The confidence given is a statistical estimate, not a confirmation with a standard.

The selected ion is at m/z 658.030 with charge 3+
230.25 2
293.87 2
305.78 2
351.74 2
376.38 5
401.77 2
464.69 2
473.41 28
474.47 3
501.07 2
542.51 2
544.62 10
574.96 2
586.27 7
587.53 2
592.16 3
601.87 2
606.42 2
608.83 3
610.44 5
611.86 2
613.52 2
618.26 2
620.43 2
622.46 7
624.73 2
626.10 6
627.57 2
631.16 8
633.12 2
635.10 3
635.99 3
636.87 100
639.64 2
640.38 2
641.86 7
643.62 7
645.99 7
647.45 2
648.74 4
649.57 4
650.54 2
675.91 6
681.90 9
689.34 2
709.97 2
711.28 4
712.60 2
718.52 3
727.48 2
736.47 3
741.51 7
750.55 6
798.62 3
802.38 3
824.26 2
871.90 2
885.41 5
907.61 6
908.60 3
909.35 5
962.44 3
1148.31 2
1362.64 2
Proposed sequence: [TMT6plex]-AQIM[Oxidation]LC[Carbamidomethyl]GEITHPK[TMT6plex] - very strong
Elemental formula: C80[13C]8H148N20[15N]2O24S2
Cleavages seen: 9 of 12
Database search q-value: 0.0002
Source protein: SPATS2-like protein (SPATS2L, Q9NUQ6)
Neutral mass: 1971.068 Da
Ions assigned: 376.38 = y1, 473.41 = y2, 474.47 = y2 13C, 542.51 = b3, 574.96 = b8++, 610.44 = y3, 622.46 = b9-H2O++, 631.16 = b9++, 681.90 = b10++, 689.34 = b4, 741.51 = b11-H2O++, 750.55 = b11++, 802.38 = b5, 962.44 = b6

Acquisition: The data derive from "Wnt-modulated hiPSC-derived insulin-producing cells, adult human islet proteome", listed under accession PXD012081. Taxonomy: Homo sapiens. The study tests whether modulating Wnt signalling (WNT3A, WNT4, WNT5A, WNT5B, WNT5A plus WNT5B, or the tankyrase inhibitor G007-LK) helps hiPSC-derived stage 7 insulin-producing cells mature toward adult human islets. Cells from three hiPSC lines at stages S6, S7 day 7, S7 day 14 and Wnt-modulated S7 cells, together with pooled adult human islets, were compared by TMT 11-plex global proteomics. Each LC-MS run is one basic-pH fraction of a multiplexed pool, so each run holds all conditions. Enzyme used for proteolysis: trypsin. Which instrument and fragmentation? Orbitrap Fusion and CID. MS2 resolution: low (0.5 m/z tolerance).